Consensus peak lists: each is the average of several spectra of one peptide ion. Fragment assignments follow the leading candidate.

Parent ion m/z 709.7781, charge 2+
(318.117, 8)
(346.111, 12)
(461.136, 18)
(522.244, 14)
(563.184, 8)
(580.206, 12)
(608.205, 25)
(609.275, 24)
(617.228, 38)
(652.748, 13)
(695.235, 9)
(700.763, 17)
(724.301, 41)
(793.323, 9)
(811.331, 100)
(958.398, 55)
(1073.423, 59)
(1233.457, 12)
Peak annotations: [(522.24, "y5"), (609.28, "y6"), (724.30, "y7"), (811.33, "y8"), (958.40, "y9"), (1073.42, "y10"), (1233.46, "y11"), (617.23, "y11²⁺"), (652.75, "y12²⁺"), (346.11, "b4"), (461.14, "b5"), (608.21, "b6"), (695.24, "b7"), (793.32, "y8-H2O"), (318.12, "a4"), (580.21, "a6"), (700.76, "p-H2O²⁺")]
Putative IDs:
1. GGAC(cam)DFSDSSNSSK (prob. 99%)
Modified residues: carbamidomethylation on C4
Chemical formula: C54H83N17O26S
Intensity explained: 98%

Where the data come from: Origin (species): Zea mays. The data were collected using CID fragmentation.